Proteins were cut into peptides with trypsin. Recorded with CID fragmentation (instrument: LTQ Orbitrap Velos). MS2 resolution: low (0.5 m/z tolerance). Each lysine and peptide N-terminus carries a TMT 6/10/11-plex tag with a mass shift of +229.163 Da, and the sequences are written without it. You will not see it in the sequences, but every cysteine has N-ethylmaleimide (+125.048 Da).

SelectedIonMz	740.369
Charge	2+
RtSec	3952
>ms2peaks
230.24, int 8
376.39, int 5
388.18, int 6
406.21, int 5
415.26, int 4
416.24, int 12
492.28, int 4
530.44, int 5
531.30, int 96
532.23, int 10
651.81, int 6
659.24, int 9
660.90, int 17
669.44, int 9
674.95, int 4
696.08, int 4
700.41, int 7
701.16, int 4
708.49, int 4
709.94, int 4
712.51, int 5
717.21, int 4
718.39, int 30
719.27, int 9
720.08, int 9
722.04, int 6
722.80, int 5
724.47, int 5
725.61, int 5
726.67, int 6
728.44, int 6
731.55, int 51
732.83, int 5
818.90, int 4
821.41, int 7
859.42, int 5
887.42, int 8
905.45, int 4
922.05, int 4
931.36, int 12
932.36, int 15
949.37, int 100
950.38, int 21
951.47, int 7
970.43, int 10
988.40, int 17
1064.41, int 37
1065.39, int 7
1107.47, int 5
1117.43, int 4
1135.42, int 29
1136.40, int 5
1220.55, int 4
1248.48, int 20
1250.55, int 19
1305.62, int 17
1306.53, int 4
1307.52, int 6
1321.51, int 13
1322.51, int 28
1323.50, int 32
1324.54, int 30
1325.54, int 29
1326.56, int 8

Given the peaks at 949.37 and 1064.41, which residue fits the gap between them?
Spacing 115.04 -> aspartate (D), residue mass 115.03.

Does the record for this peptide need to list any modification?
The answer is no.

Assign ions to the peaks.
492.28: y4; 821.41: y6 +CT; 949.37: y7 +Q; 1064.41: y8 +D; 416.24: b1 +W; 531.30: b2 +D; 659.24: b3 +Q; 887.42: b4 +C; 988.40: b5 +T; 1135.42: b6 +F; 1248.48: b7 +L; 1305.62: b8 +G; 931.36: y7-H2O; 932.36: y7-NH3; 970.43: b5-H2O; 1117.43: b6-H2O; 388.18: a1; 859.42: a4; 1107.47: a6; 1220.55: a7; 731.55: parent-H2O++; 532.23: b2 isotope; 950.38: y7 isotope; 1065.39: y8 isotope; 1136.40: b6 isotope; 1306.53: b8 isotope

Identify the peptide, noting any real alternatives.
WDQCTFLGR (confidence 0.99)

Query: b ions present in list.
b1, b2, b3, b4, b5, b6, b7 and b8.

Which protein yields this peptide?
Sideroflexin-2 (Sfxn2, Q925N2), residues 15 to 23.

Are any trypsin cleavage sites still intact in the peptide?
No missed sites.